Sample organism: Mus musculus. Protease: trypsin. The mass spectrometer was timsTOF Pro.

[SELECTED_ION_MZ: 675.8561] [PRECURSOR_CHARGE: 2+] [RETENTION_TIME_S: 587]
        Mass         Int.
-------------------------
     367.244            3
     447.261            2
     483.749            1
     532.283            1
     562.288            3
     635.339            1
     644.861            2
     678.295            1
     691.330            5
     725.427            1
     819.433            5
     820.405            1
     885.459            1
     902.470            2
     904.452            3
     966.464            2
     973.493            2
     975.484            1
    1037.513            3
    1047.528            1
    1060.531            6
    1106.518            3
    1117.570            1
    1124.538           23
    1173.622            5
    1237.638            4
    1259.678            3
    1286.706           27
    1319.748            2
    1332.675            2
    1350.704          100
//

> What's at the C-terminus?
Lysine [K].

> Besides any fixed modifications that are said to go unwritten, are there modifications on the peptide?
Yes, report oxidation on M5.

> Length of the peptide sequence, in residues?
Residues: 13.

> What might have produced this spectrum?
LLSAM(+15.99)KEDAAASK
P(correct): 0.99

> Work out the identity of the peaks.
367.244 [b4-H2O], 447.261 [y5], 532.283 [b5], 562.288 [y6], 691.330 [y7], 725.427 [b7-CH4SO], 819.433 [y8], 902.470 [y9-CH4SO], 904.452 [b8], 966.464 [y9], 975.484 [b9], 1037.513 [y10], 1060.531 [y11-CH4SO], 1106.518 [y11-H2O], 1117.570 [b11], 1124.538 [y11], 1173.622 [y12-CH4SO], 1237.638 [y12], 1350.704 [p]

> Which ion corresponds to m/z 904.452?
For m/z 904.452, the assignment is b8: the first 8 residues (LLSAMKED), charge 1+.